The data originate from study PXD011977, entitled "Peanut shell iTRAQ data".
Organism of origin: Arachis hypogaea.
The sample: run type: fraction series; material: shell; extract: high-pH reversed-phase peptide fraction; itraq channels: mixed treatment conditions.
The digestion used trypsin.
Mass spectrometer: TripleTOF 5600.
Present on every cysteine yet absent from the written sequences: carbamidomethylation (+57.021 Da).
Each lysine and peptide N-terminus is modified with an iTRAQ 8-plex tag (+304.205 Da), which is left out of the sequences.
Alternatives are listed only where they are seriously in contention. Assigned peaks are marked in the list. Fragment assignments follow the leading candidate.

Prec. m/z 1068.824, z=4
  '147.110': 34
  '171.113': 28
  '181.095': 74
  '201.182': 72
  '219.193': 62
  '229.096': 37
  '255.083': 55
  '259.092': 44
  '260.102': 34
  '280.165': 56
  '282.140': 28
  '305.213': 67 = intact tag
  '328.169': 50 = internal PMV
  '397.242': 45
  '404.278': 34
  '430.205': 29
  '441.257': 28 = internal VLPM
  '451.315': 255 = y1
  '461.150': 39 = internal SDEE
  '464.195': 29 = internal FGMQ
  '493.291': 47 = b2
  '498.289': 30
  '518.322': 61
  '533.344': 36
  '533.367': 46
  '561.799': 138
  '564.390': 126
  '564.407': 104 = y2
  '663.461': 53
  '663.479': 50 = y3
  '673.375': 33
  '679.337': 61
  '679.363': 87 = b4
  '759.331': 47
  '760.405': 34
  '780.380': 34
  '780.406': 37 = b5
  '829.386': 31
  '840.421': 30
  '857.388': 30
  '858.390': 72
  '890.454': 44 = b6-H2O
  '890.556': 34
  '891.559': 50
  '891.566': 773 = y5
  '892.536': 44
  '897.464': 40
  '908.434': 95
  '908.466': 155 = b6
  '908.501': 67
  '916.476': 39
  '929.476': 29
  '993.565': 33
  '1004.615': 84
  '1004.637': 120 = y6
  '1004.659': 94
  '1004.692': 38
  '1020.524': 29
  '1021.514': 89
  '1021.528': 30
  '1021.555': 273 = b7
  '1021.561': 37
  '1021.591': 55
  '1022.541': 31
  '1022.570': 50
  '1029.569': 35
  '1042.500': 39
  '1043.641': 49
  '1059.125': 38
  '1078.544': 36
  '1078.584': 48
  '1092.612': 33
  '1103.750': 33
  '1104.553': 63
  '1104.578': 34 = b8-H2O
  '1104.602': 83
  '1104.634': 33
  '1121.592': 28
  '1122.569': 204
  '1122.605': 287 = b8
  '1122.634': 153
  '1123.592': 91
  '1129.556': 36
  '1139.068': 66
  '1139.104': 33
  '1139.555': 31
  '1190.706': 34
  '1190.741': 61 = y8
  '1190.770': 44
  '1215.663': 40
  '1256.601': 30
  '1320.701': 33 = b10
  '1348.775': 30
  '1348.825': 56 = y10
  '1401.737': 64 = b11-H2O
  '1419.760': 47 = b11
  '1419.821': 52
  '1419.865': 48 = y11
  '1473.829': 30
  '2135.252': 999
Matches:
1) STGETQITPTVVSDEEANLFGMQLASASVLPMVLK, probability 0.90
Modifications: only the fixed ones; Elemental formula: C173[13C]14H311N45[15N]2O61S2; Calculated monoisotopic mass: 4271.2530 Da; Share of listed intensity explained: 37%; Bond coverage: 16 of 34; From protein: caffeate O-methyltransferase (Ahy_A10g048910, A0A445B683); Position in protein: 3-37; Species: Arachis hypogaea